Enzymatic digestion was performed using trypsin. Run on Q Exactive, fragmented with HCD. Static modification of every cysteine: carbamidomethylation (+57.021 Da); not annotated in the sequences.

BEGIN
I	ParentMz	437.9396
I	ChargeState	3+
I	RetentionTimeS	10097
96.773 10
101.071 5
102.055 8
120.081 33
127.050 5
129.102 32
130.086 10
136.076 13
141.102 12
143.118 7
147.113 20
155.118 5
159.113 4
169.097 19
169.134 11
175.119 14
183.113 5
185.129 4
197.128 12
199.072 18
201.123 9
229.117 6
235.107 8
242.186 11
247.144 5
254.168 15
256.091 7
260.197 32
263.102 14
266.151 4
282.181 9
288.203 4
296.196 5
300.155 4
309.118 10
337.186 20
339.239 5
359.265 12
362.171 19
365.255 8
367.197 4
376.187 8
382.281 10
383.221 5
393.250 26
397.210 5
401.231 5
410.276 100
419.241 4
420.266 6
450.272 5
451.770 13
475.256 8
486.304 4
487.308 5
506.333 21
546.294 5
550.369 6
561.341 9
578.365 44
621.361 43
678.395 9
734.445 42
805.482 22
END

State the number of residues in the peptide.
12 residues.

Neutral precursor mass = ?
Neutral mass: 1310.797 Da; formula: (m/z − 1.00728) × 3.

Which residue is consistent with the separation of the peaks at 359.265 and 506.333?
Gap of 147.068 observed, consistent with residue mass 147.068 for phenylalanine (F).

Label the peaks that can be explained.
120.081 (immonium F), 129.102 (y1-H2O), 130.086 (y1-NH3), 141.102 (PA-CO internal), 147.113 (y1), 169.097 (PA internal), 185.129 (AL internal), 197.128 (b4-NH3^2+), 201.123 (LD-CO internal), 229.117 (LD internal), 235.107 (DF-CO internal), 242.186 (b2), 247.144 (FV internal), 254.168 (b5^2+), 260.197 (y2), 263.102 (DF internal), 266.151 (PAP internal), 282.181 (LPA internal), 300.155 (ALD internal), 337.186 (PAPA internal), 339.239 (b3), 359.265 (y3), 362.171 (DFV internal), 376.187 (LDF internal), 382.281 (a4), 393.250 (b4-NH3), 397.210 (PALD internal), 410.276 (b4), 450.272 (PAPAL internal), 451.770 (y8^2+), 475.256 (LDFV internal), 506.333 (y4), 550.369 (a6), 561.341 (b6-NH3), 578.365 (b6), 621.361 (y5), 734.445 (y6), 805.482 (y7)

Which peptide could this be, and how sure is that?
KLPAPALDFVLK
How sure: 0.99
Alternatives: none in contention

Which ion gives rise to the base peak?
You are looking at b4 at m/z 410.276, which corresponds to the first 4 residues (KLPA), charge 1+.